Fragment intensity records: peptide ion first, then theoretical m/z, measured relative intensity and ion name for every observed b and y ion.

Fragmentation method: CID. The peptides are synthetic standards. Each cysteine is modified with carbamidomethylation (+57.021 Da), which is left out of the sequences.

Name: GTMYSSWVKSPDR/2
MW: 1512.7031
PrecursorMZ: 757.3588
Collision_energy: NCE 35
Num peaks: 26
290.117 40 b3
387.199 260 y3
444.240 50 y7^2+
453.180 50 b4
474.231 999 y4
487.756 50 y8^2+
531.272 140 y9^2+
540.212 50 b5
564.263 20 b10^2+
602.326 719 y5
612.804 380 y10^2+
627.244 50 b6
670.303 20 b12^2+
678.324 450 y11^2+
701.394 599 y6
728.848 90 y12^2+
813.324 50 b7
887.473 360 y7
912.392 150 b8
974.505 460 y8
1040.487 50 b9
1061.537 659 y9
1127.519 250 b10
1224.572 200 b11
1339.599 250 b12
1355.641 40 y11

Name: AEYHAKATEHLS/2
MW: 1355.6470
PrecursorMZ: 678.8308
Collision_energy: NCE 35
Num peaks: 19
356.193 30 y3
485.235 10 y4
497.259 60 y9^2+
501.209 40 b4
569.767 300 b10^2+
572.246 70 b5
578.791 230 y10^2+
586.283 30 y5
626.309 999 b11^2+
643.312 20 y11^2+
657.320 60 y6
700.341 20 b6
771.378 10 b7
785.415 70 y7
856.452 80 y8
872.426 20 b8
993.511 20 y9
1001.469 40 b9
1138.528 20 b10

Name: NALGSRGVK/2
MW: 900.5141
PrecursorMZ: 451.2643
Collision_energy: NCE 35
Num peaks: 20
147.113 50 y1
186.087 130 b2
246.181 10 y2
299.171 200 b3
300.167 30 b6^2+
302.182 10 y6^2+
303.203 30 y3
356.193 999 b4
358.724 330 y7^2+
378.212 10 b8^2+
394.243 200 y8^2+
443.225 699 b5
459.304 20 y4
546.336 80 y5
599.326 20 b6
603.357 659 y6
656.347 30 b7
716.441 360 y7
755.416 200 b8
787.478 20 y8

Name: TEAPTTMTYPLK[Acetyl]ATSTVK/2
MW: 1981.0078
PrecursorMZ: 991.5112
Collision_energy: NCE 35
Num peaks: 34
302.135 10 b3
434.261 30 y4
493.798 10 y9^2+
500.235 10 b5
535.309 70 y5
601.283 40 b6
606.346 100 y6
625.853 20 y11^2+
688.842 20 b12^2+
724.361 20 b13^2+
732.323 100 b7
741.897 20 y13^2+
774.884 20 b14^2+
776.451 60 y7
792.421 20 y14^2+
833.371 80 b8
840.948 999 y15^2+
868.924 20 b16^2+
876.466 519 y16^2+
889.535 40 y8
918.458 20 b17^2+
986.588 20 y9
1093.487 10 b10
1149.651 390 y10
1206.571 20 b11
1250.699 500 y11
1376.677 40 b12
1381.740 210 y12
1447.714 20 b13
1482.787 110 y13
1548.761 20 b14
1583.835 20 y14
1680.888 60 y15
1835.910 10 b17

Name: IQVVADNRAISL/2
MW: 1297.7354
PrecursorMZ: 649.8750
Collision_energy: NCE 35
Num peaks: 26
219.134 250 y2
242.150 190 b2
332.218 50 y3
341.218 200 b3
403.255 30 y4
440.287 110 b4
448.751 60 b8^2+
479.769 30 y9^2+
484.270 320 b9^2+
511.324 270 b5
529.304 20 y10^2+
540.812 999 b10^2+
559.356 50 y5
584.328 380 b11^2+
593.333 130 y11^2+
626.351 100 b6
673.399 90 y6
740.394 40 b7
788.426 190 y7
859.463 330 y8
896.495 80 b8
958.532 320 y9
967.532 270 b9
1057.600 440 y10
1080.616 909 b10
1167.648 20 b11

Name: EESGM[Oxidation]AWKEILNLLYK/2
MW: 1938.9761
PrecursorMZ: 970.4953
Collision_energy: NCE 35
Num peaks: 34
310.176 178 y2
403.146 22 b4
423.260 133 y3
468.200 44 b8^2+
536.344 111 y4
550.181 22 b5
567.350 22 y9^2+
621.218 44 b6
650.387 244 y5
660.390 22 y10^2+
695.908 22 y11^2+
702.827 155 b12^2+
759.369 244 b13^2+
763.471 289 y6
769.426 67 y12^2+
797.937 178 y13^2+
807.298 200 b7
815.911 44 b14^2+
841.453 999 y14^2+
876.555 266 y7
897.443 155 b15^2+
905.974 333 y15^2+
935.393 89 b8
1005.598 400 y8
1064.435 89 b9
1133.693 488 y9
1177.519 155 b10
1290.604 155 b11
1319.772 355 y10
1390.809 155 y11
1404.646 89 b12
1517.730 89 b13
1630.815 222 b14
1793.878 44 b15